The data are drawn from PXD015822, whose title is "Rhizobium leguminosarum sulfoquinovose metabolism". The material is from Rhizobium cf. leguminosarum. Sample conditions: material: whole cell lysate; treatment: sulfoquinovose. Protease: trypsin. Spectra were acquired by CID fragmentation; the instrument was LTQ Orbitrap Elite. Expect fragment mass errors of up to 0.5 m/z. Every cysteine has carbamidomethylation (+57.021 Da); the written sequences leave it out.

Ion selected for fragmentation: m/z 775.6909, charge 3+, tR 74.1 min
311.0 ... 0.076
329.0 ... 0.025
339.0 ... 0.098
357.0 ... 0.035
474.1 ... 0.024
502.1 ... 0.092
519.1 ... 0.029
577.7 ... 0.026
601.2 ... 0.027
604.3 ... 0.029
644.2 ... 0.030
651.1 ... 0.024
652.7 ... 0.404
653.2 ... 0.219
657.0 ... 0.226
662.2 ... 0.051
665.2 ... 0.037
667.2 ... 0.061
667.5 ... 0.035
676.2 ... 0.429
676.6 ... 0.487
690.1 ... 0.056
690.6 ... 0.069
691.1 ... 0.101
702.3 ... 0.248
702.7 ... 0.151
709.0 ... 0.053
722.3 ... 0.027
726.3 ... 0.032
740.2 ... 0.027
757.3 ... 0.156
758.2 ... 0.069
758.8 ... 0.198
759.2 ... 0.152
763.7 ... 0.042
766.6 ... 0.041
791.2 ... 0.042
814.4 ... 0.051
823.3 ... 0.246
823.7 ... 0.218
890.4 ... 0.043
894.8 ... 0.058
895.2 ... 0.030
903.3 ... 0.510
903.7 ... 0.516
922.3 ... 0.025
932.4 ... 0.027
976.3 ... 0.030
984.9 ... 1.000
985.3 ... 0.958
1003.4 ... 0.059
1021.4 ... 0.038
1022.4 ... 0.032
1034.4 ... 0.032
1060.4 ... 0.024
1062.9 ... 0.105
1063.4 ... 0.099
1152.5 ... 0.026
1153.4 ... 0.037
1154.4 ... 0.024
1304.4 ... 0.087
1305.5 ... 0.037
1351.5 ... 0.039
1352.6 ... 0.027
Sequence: EAGVYCEIVPFQSAEEGFHR
P(correct): 99%
Modified residues: only the fixed ones
Theoretical neutral mass: 2324.0532 Da
Intensity explained: 45%
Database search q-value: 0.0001
Observed mass: 2324.051 Da
Order taken from the database: E1-A2, S13-R20
Ion assignments: b4-H2O 339.0; b5-H2O 502.1; y10++ 604.3; y11++ 652.7; y16+++ 657.0; b6-H2O 662.2; y12++ 702.3; y6-NH3 757.3; y6-NH3 M+1 758.2; y13++ 758.8; y14++ 823.3; y15++ 903.7; b8 922.3; y8 932.4; y16++ 984.9; b9-H2O 1003.4; b9 1021.4; y17++ 1034.4; y9 1060.4; y18++ 1062.9; y11 1304.4; y11 M+1 1305.5